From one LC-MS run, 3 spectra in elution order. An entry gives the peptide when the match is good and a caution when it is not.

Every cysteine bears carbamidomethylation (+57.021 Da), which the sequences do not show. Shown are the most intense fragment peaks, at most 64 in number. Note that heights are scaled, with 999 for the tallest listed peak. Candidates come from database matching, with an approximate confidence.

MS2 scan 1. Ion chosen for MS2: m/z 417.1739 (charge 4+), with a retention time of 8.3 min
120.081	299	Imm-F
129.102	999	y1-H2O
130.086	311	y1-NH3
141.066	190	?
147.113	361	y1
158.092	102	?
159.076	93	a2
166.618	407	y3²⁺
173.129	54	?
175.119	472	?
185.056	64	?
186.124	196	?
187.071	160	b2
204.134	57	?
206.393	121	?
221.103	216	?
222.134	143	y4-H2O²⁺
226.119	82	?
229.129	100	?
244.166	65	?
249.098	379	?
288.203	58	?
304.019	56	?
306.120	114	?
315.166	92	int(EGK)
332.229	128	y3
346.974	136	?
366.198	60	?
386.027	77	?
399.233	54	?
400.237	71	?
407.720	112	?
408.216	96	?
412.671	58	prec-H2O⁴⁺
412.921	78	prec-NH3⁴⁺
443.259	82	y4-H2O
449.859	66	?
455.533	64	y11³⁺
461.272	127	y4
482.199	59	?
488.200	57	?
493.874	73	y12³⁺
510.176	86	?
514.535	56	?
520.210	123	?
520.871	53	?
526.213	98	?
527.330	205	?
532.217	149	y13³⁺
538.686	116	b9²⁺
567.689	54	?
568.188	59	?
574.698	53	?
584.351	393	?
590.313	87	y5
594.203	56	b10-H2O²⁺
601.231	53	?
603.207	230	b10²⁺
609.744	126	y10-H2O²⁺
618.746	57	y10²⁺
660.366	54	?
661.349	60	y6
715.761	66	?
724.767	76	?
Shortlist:
1) ADDKETCFAEEGKK, carrying a calcium ion in place of two protons (+37.947 Da) at an undetermined site	90%
Source protein: Albumin (ALB, P02768)
Observed mass: 1664.666 Da

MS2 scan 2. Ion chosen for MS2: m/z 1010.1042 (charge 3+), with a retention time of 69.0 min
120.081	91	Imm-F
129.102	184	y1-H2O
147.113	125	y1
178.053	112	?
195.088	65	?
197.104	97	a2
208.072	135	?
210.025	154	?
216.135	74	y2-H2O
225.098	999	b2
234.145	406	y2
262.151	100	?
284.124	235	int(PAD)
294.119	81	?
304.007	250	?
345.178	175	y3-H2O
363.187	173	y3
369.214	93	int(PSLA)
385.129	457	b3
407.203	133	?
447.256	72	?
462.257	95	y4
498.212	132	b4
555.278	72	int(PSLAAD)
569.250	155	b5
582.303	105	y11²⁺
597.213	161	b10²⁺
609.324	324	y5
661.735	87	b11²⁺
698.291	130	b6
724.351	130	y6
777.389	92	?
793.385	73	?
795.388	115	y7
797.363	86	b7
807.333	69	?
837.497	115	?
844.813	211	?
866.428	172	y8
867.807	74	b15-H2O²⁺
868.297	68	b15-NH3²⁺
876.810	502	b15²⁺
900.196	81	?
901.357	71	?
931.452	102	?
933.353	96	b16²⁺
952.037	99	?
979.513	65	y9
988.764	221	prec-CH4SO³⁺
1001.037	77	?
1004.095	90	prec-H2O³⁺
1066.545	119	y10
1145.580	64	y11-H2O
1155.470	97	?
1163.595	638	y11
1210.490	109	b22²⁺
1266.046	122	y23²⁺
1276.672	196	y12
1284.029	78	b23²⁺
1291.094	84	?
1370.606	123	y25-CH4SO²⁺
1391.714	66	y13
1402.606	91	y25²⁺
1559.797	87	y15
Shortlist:
1) SHCIAEVENDEM[Oxidation]PADLPSLAADFVESK with a potassium ion in place of a proton (+37.956 Da); the site is not settled	90%
Source protein: Albumin (ALB, P02768)
Observed mass: 3027.291 Da

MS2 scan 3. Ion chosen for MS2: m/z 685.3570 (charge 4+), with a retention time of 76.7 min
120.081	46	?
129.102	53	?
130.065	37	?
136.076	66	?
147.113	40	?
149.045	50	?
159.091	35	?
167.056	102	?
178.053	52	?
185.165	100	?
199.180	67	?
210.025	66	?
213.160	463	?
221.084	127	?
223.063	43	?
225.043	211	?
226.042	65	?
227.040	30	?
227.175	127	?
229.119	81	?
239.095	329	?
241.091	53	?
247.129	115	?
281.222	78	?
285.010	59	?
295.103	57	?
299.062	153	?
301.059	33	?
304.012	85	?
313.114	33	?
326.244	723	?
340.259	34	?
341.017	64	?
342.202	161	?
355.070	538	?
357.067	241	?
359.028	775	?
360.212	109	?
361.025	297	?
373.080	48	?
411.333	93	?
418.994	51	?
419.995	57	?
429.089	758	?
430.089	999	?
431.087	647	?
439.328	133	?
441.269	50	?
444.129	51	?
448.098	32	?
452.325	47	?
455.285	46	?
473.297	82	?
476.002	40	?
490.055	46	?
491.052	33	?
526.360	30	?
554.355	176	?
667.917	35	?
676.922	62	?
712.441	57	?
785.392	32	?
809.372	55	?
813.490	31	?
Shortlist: none found
Observed mass: 2737.399 Da

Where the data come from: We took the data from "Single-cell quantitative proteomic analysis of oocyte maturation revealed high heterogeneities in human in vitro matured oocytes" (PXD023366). Sample organism: Homo sapiens. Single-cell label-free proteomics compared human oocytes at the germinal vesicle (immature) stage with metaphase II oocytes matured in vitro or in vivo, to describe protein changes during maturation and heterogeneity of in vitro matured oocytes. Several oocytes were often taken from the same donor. Digestion protease: trypsin. The mass spectrometer used was Q Exactive HF, with HCD as the fragmentation method.